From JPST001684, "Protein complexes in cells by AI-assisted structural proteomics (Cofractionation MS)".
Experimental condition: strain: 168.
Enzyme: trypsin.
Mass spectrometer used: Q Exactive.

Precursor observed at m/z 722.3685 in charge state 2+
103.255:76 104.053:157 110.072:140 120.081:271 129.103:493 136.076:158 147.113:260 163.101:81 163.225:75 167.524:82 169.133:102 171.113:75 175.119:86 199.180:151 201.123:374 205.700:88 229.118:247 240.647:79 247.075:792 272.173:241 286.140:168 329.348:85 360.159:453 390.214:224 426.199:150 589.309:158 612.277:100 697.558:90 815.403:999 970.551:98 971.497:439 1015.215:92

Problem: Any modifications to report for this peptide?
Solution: No modification to report.

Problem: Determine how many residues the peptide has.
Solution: The peptide has 13 residues.

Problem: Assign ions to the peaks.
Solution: y1 +K = 147.113, y3 +WG = 390.214, y5 +AQ = 589.309, y7 +PE = 815.403, y9 +GV = 971.497, b2 +MD = 247.075, b3 +L = 360.159, y1-H2O = 129.103, internal IG = 171.113, internal DL-CO = 201.123, internal DL = 229.118, internal PEAQ = 426.199, internal PEAQW = 612.277, imm M = 104.053

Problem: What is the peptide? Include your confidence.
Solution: MDLIGVPEAQWGK
Probability: 99%

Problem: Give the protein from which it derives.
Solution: DNA polymerase III subunit tau (dnaX, P09122), residues 509 to 521.

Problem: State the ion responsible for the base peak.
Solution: For m/z 815.403, the assignment is y7: the last 7 residues (PEAQWGK), charge 1+.